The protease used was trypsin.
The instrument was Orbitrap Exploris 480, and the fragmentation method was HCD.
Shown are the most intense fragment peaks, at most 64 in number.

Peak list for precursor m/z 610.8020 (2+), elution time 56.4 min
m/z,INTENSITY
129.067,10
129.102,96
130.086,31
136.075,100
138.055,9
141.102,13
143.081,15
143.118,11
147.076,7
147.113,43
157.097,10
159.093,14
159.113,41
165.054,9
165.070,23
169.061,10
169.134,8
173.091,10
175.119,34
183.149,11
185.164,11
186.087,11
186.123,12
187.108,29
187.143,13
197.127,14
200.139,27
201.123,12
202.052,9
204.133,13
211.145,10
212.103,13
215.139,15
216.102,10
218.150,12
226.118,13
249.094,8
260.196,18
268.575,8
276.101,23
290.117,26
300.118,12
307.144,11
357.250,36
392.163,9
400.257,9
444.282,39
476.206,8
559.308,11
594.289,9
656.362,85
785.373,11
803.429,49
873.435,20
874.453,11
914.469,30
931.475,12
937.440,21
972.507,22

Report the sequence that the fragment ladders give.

For precursor m/z 610.8020 and charge 2+: neutral mass 1219.589 Da.

y-ion ladder, read starting at the C-terminus, from H2O plus a proton (19.018):
y1 147.113: +128.095 = K
y2 260.196: +113.083 = L/I
y3 357.250: +97.054 = P
y4 444.282: +87.032 = S
y5 559.308: +115.026 = D
y6 656.362: +97.054 = P
y7 803.429: +147.067 = F
From the end of the y ladder to the whole peptide (MH+): 417.17 = residues left unassigned

b series, read from the N-terminus, starting from a proton (1.007):
b2 143.081: +142.074 = perhaps A + A
b3 290.117: +147.036 = M(+15.99)

b 290.117 plus y 803.429 differs from the neutral mass plus two protons by 128.06 = Q

Together the steps give <142.074>M(+15.99)QFPDSPLK, with each open stretch written as its mass. Read L as L or I.

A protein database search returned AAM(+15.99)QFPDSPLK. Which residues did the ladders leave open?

- AA: calculated 142.074, observed 142.074
Total: 1219.591 Da calculated, 1219.589 Da from the precursor.

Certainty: confident, 99%
Ions assigned: 129.102 y1-H2O+, 656.362 y6+, 803.429 y7+, 147.113 y1+, 444.282 y4+, 357.250 y3+, 130.086 y1-NH3+, 914.469 y8-NH3+, 290.117 b3+, 260.196 y2+, 143.081 b2+, 226.118 b3-CH4SO+, 300.118 int(PDS), 559.308 y5+